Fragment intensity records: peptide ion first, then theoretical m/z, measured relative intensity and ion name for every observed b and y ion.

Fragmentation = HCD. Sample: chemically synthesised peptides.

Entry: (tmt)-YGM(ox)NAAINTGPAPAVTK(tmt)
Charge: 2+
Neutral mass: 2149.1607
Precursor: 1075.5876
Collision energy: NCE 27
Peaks
376.276,60.0 y1
393.234,26.0 b1
450.255,8.0 b2
477.323,68.0 y2
576.392,31.0 y3
597.290,7.0 b3
711.333,11.0 b4
744.482,100.0 y5
782.370,20.0 b5
815.519,4.0 y6
853.408,30.0 b6
912.572,36.0 y7
966.492,44.0 b7
969.593,54.0 y8
1070.641,29.0 y9
1080.535,18.0 b8
1181.582,19.0 b9
1184.684,43.0 y10
1238.604,9.0 b10
1297.768,16.0 y11
1368.805,10.0 y12
1406.694,16.0 b12
1439.842,4.0 y13
END

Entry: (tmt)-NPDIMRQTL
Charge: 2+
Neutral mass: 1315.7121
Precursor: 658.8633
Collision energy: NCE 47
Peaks
132.102,9.0 y1
233.150,4.0 y2
344.213,60.0 b1
361.208,2.0 y3
441.266,6.0 b2
478.763,4.0 b6²⁺
487.260,3.0 y8²⁺
517.309,6.0 y4
556.293,100.0 b3
648.350,18.0 y5
669.377,29.0 b4
761.434,25.0 y6
800.417,6.0 b5
876.461,2.0 y7
956.518,2.0 b6
973.514,4.0 y8
END

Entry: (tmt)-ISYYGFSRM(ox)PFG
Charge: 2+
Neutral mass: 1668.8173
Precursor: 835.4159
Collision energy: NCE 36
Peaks
223.108,15.0 y2
320.160,57.0 y3
343.254,96.0 b1
430.286,49.0 b2
467.196,3.0 y4
593.350,39.0 b3
602.322,100.0 b8²⁺
675.839,5.0 b9²⁺
710.329,2.0 y6
756.413,30.0 b4
813.434,50.0 b5
857.397,1.0 y7
914.419,3.0 y8
960.503,28.0 b6
1047.535,24.0 b7
1077.482,2.0 y9
1203.636,2.0 b8
1327.578,4.0 y11
1447.724,21.0 b10
END

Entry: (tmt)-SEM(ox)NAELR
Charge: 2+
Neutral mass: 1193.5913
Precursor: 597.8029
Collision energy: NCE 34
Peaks
175.119,32.2 y1
288.203,100.0 y2
317.202,7.1 b1
446.245,10.7 b2
602.326,3.6 y5
707.323,3.6 b4
778.360,7.1 b5
907.403,21.4 b6
1020.487,3.6 b7
END